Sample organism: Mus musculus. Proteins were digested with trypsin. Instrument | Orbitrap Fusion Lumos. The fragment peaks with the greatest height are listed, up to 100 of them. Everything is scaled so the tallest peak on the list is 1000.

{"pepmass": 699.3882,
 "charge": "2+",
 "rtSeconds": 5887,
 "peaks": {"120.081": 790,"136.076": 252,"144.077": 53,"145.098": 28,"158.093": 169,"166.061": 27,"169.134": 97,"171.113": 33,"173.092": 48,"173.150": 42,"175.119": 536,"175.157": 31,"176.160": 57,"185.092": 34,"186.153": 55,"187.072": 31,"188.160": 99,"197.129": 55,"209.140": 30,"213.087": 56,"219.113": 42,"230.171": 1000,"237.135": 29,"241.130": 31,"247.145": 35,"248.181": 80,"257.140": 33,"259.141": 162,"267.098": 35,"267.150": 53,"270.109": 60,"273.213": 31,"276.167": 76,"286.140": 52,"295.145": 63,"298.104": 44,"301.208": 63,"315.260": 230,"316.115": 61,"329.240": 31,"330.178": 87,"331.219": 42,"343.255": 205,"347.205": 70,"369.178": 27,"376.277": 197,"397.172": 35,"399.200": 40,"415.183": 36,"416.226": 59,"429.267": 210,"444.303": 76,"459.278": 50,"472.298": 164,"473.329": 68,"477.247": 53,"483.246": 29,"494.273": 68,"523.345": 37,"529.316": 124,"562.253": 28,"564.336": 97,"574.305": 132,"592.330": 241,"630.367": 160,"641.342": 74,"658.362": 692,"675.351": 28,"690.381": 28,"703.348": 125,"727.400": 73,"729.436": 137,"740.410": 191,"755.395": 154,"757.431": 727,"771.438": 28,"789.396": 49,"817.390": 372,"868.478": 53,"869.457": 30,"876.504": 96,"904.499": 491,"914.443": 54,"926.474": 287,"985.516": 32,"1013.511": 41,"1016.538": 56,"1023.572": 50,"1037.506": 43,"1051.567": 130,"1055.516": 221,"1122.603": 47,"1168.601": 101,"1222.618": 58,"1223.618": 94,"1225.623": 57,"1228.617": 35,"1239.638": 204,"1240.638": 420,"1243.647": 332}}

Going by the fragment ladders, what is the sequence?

Precursor record: m/z 699.3882 | charge 2+ | neutral mass 1396.762 Da.

The y ions, taken from the C-terminus, build up from water plus a proton (19.018):
y1 175.119: +156.101 = R
y2 276.167: +101.048 = T
y3 347.205: +71.038 = A
y4 494.273: +147.068 = F
y5 641.342: +147.069 = F
y6 740.410: +99.068 = V
y7 869.457: +129.047 = E
y8 926.474: +57.017 = G
y9 1055.516: +129.042 = E
End of the y ladder to MH+: 342.25 = L/I with the terminal +229.16

From the N-terminus, the b series, with one proton (1.007) as its origin:
b1 343.255: +342.248 = L/I with the terminal +229.16
b2 472.298: +129.043 = E
b3 529.316: +57.018 = G
b4 658.362: +129.046 = E
b5 757.431: +99.069 = V
b6 904.499: +147.068 = F
b7 1051.567: +147.068 = F
b8 1122.603: +71.036 = A
Final b -> MH+ less water: 257.16 = a gap that fits R + T (order open)

(tmt)-LEGEVFFATR, calculated mass 1396.755 Da, is the peptide that was matched. These steps cannot tell L from I.

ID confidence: confident, 99%
Explained peaks: intact tag at 230.171, imm. F at 120.081, b5 at 757.431, b4 at 658.362, y1 at 175.119, b6 at 904.499, y8 at 926.474, a1 at 315.260, y9 at 1055.516, b1 at 343.255, y6 at 740.410, y1-NH3 at 158.093, b2 at 472.298, y2-NH3 at 259.141, a4 at 630.367, a5 at 729.436, b7 at 1051.567, b3 at 529.316, a6 at 876.504, y3-NH3 at 330.178, y2 at 276.167, a2 at 444.303, y5 at 641.342, y3 at 347.205, y4 at 494.273, int(FF) at 295.145, int(EGE) at 316.115, y4-NH3 at 477.247, int(FF-CO) at 267.150, int(GEV) at 286.140, a7 at 1023.572, int(AT) at 173.092, b8 at 1122.603, int(EGE-H2O) at 298.104, y9-H2O at 1037.506, int(FA) at 219.113, int(EGEV) at 415.183, int(VF) at 247.145, int(EG) at 187.072, y7 at 869.457, parent-H2O²⁺ at 690.381, int(AT-CO) at 145.098